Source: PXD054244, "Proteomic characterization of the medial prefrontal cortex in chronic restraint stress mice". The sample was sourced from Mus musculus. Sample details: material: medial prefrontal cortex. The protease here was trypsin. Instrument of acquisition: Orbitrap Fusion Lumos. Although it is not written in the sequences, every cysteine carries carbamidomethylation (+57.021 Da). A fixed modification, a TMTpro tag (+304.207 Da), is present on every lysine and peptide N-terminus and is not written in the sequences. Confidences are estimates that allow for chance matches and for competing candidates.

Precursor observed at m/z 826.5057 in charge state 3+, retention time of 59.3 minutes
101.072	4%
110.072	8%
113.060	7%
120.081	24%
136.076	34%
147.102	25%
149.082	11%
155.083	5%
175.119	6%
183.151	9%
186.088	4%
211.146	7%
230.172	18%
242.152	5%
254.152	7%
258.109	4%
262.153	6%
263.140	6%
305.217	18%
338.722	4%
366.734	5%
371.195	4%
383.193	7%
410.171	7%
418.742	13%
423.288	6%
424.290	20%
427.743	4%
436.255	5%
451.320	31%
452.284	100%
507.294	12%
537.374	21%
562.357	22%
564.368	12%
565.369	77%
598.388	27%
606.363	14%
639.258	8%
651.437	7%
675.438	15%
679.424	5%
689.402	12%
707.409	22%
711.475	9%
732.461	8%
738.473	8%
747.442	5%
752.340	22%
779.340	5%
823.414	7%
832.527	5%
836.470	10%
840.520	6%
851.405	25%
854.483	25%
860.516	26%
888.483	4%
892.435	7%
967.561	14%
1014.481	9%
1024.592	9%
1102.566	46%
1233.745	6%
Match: ASVLGQLASLPGLDLSSLK (fairly confident)
Modified residues: only the fixed ones
Precursor error: +7.7 ppm
Matched intensity: 16%
Cleavages seen: 8 of 18
From protein: Complexin-3 (Cplx3, Q8R1B5)
Protein positions: 120-138
Species: Mus musculus
Measured neutral mass: 2476.495 Da
Order taken from the database: A1-V3, L7-L10, P11-L15, S17-L18
Annotation: 101.072 [imm(Q)], 305.217 [tag ion], 451.320 [y1+], 562.357 [b3+], 651.437 [y3+], 675.438 [b4+], 732.461 [b5+], 738.473 [y4+], 832.527 [a6+], 860.516 [b6+], 1233.745 [y9+]